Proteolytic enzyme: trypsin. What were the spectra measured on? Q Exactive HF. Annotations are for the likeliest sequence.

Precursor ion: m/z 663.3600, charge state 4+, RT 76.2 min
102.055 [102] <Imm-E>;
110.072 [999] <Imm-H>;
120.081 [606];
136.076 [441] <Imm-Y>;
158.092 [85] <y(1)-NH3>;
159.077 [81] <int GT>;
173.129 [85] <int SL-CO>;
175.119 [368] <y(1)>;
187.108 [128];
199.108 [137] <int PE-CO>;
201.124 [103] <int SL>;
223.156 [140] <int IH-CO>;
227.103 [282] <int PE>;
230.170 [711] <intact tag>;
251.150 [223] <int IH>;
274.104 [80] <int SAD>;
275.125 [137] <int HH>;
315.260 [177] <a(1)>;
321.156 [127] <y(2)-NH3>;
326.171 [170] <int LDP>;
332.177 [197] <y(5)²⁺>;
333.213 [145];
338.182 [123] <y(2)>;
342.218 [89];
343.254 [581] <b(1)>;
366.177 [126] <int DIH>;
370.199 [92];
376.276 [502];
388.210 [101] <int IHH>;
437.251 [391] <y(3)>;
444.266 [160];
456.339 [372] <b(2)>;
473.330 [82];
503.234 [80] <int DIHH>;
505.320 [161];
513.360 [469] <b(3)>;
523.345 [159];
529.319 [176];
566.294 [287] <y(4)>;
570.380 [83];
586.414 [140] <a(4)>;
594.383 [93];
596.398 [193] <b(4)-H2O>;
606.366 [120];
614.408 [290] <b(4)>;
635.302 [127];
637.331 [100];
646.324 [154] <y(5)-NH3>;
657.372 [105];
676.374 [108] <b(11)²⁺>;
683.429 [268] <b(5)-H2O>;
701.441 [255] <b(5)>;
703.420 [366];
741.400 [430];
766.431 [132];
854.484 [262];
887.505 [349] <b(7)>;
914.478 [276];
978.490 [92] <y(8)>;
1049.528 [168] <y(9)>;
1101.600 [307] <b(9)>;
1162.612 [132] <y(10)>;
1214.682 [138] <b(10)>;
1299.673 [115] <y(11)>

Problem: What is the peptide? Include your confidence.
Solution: (tmt)-LLGTSADVDIHHLASLDPEVYR 99%